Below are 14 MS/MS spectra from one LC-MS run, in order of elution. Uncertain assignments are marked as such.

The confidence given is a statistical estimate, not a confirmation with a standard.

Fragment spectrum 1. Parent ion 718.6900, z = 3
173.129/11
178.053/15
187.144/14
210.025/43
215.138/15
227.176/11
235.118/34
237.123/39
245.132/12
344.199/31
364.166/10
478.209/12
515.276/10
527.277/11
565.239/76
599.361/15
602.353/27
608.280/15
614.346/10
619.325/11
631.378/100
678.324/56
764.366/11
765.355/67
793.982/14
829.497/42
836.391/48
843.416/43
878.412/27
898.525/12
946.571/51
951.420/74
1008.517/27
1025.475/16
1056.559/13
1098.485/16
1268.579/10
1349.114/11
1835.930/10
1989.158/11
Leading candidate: VKTDVALNTNFDASLSNC[Carbamidomethyl]GK (90%)
Annotated peaks:
  364.17 y3
  478.21 y4
  565.24 y5
  614.35 b6
  678.32 y6
  765.36 y7
  836.39 y8
  951.42 y9
  1056.56 b10
  1098.49 y10

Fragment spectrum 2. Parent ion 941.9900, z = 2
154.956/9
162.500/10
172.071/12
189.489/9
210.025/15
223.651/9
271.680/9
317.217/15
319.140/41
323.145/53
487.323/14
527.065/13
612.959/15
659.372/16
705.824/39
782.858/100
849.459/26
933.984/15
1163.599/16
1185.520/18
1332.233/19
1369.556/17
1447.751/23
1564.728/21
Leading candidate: NAHLGNINYQVGDAVGLK (90%)
Annotated peaks:
  317.22 y3
  323.15 b3
  487.32 y5
  659.37 y7
  1163.60 y11
  1447.75 y14

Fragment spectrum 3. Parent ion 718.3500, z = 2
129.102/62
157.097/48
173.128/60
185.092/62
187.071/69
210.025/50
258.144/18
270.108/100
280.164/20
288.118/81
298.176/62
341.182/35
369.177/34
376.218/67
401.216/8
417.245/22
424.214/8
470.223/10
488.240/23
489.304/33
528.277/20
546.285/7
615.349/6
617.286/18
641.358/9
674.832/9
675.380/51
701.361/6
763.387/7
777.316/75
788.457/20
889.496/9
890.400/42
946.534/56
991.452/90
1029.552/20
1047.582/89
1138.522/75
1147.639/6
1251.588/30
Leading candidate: SPLFTIC[Carbamidomethyl]ESEPR (99%)
Annotated peaks:
  157.10 a2
  185.09 b2
  280.16 b3-H2O
  298.18 b3
  401.22 y3
  488.24 y4
  528.28 b5-H2O
  546.29 b5
  617.29 y5
  641.36 b6-H2O
  674.83 y11++
  777.32 y6
  890.40 y7
  991.45 y8
  1138.52 y9
  1251.59 y10
Likely co-fragmented peptide: GETVTGTIWITQK, 2+, precursor 717.39. Ions: b2 187.07, b3 288.12, y3 376.22, y4 489.30, y5 675.38, y8 946.53, y9 1047.58

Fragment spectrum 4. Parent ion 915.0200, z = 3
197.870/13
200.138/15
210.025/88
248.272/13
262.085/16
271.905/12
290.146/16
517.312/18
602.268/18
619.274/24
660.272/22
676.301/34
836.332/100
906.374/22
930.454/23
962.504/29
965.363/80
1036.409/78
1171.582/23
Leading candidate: C[Carbamidomethyl]TGTWYTSSWSEC[Carbamidomethyl]TAEC[Carbamidomethyl]GGGSQDR (90%)
Annotated peaks:
  262.09 b2
  290.15 y2
  619.27 y6
  676.30 y7
  836.33 y8
  965.36 y9
  1036.41 y10

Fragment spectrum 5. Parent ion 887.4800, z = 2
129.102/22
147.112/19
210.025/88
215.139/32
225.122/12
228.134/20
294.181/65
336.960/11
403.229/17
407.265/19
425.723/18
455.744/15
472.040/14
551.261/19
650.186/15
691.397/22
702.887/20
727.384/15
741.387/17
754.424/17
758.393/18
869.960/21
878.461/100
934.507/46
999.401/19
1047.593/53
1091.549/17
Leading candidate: EIQDQLIKDHFLFK (90%)
Annotated peaks:
  129.10 y1-H2O
  147.11 y1
  215.14 a2
  225.12 b2-H2O
  294.18 y2
  407.27 y3
  691.40 y5
  878.46 precursor-H2O++
  934.51 y7
  1047.59 y8

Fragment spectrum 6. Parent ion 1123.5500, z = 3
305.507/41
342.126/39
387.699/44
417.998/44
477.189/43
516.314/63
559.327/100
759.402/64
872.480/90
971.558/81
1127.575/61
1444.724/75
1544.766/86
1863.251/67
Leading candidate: ANEPQKSDDNGQAAEAVVTDDEIVLQDQQLK (60%)
Annotated peaks:
  516.31 y4
  759.40 y6
  872.48 y7
  971.56 y8
  1544.77 y13

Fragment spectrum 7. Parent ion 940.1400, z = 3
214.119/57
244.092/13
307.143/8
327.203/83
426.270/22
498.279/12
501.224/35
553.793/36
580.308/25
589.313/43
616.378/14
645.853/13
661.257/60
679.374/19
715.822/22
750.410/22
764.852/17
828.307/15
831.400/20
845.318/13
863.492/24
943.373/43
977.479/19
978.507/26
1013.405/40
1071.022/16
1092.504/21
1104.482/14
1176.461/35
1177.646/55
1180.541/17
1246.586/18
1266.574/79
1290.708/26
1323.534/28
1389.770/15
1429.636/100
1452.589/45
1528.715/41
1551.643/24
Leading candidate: LTLHDVAIDQALVYSSDSNC[Carbamidomethyl]AELKR (99%)
Annotated peaks:
  244.09 int DQ
  553.79 b10++
  580.31 b5
  589.31 b11++
  616.38 y5
  645.85 b12++
  679.37 b6
  750.41 b7
  764.85 y13++
  863.49 b8
  977.48 y8
  978.51 b9
  1092.50 y9
  1266.57 y11
  1290.71 b12
  1389.77 b13
  1429.64 y12
  1528.72 y13

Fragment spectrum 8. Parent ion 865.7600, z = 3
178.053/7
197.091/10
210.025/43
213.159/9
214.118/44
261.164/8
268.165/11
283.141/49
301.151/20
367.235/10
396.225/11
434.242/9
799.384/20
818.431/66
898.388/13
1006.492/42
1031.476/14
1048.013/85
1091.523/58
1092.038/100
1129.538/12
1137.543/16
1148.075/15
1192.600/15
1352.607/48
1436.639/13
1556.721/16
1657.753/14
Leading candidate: VNSISPGLVATGFGSAMGMPEETSKK (90%)
Annotated peaks:
  197.09 b2-NH3
  213.16 int LV
  214.12 b2
  268.17 int PGL
  283.14 b3-H2O
  301.15 b3
  367.24 int PGLV
  396.23 b4-H2O
  818.43 y7
  1006.49 y9
  1048.01 y21++
  1091.52 y22++
  1137.54 y10
  1148.08 y23++
  1352.61 y13
  1556.72 y15
  1657.75 y16

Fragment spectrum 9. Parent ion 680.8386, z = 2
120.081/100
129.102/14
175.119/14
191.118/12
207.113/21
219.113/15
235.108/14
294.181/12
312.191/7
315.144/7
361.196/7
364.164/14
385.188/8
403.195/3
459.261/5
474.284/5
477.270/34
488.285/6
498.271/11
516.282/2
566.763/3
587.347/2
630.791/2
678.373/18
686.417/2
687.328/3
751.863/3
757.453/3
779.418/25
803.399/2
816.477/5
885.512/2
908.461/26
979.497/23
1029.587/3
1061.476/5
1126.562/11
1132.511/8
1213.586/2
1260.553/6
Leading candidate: FSFAETGFLWR (99%)
Annotated peaks:
  120.08 imm. F
  175.12 y1
  191.12 int FA-CO
  207.11 a2
  219.11 int FA
  235.11 b2
  361.20 y2
  364.16 b3-H2O
  474.28 y3
  678.37 y5
  779.42 y6
  908.46 y7
  979.50 y8
  1126.56 y9
  1213.59 y10

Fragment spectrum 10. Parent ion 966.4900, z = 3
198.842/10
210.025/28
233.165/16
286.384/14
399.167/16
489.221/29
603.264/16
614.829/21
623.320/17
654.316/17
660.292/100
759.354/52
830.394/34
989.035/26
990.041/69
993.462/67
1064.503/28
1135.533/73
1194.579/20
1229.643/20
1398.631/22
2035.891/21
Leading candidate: APPGWFVKPATVPDLWAAYAVGNPGC[Carbamidomethyl]R (90%)
Annotated peaks:
  489.22 y4
  603.26 y5
  660.29 y6
  759.35 y7
  830.39 y8
  993.46 y9
  1064.50 y10
  1135.53 y11

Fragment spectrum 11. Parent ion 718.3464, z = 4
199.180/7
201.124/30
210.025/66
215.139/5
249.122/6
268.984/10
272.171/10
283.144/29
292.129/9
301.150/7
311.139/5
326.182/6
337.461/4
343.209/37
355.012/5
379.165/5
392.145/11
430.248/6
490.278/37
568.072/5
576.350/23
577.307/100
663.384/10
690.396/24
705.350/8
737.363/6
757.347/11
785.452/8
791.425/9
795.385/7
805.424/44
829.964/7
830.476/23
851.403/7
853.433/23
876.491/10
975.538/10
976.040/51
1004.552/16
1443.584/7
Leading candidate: LTFYNWDYKDLGTTAFEDISFPAR (90%)
Annotated peaks:
  215.14 b2
  326.18 y3-NH3
  343.21 y3
  392.15 int FED
  490.28 y4
  577.31 y5
  690.40 y6
  805.42 y7
  851.40 b14-NH3++

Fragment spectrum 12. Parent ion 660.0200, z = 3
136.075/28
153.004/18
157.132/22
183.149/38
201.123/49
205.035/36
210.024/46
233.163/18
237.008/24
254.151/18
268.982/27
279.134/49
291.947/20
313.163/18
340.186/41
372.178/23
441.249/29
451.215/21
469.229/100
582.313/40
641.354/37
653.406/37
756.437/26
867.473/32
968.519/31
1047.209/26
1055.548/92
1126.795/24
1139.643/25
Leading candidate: EVPIEEIISTGQIQFFK (90%)
Annotated peaks:
  201.12 a2
  340.19 int PIE
  372.18 int IEE
  441.25 y3
  469.23 int PIEE
  582.31 int PIEEI
  641.35 y11++
  867.47 y7
  968.52 y8
  1055.55 y9

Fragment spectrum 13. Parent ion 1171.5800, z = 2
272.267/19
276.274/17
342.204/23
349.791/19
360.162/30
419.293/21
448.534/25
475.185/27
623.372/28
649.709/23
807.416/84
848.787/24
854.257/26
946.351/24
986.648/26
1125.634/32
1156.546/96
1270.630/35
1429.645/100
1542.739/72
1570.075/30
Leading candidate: ILMDLDVIC[Carbamidomethyl]LSFDC[Carbamidomethyl]PYIVR (60%)
Annotated peaks:
  360.16 int LMD
  475.19 int MDLD
  807.42 y6
  1156.55 y9
  1429.65 y11
  1542.74 y12

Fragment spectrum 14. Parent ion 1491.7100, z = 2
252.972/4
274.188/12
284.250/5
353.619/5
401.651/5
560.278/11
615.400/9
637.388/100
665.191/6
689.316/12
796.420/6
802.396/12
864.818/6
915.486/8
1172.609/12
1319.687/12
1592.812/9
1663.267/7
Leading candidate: MQTGEGIDWATAEAMAFGSILLEGNDVR (90%)
Annotated peaks:
  274.19 y2
  560.28 y5
  689.32 y6
  802.40 y7
  915.49 y8
  1172.61 y11
  1319.69 y12
  1592.81 y15

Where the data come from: Sample origin: Caenorhabditis elegans. Recorded for this sample: material: whole worms; extract: tryptic digest of worm lysate. enzyme=trypsin. These spectra were measured on Q Exactive.